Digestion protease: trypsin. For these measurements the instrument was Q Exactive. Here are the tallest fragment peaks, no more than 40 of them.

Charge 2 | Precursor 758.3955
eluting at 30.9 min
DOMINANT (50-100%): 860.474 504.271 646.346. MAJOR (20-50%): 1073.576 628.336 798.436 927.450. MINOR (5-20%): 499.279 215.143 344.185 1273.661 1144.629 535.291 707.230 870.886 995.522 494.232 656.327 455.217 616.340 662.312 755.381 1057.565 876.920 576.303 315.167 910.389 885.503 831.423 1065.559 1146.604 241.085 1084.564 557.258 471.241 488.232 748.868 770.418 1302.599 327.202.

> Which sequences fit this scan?
LEEANVTLAAVEEK (high, 99%)

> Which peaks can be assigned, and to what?
504.27: y4
646.35: y6
860.47: y8
1073.58: y10
1144.63: y11
1273.66: y12
557.26: b5
656.33: b6
628.34: y6-18
995.52: b10-17
215.14: a2
344.19: a3
315.17: internal NVT

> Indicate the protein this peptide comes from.
Dynein alpha chain, flagellar outer arm (ODA11, Q39610), residues 3189 to 3202; it is shared, with other genes numbering 1.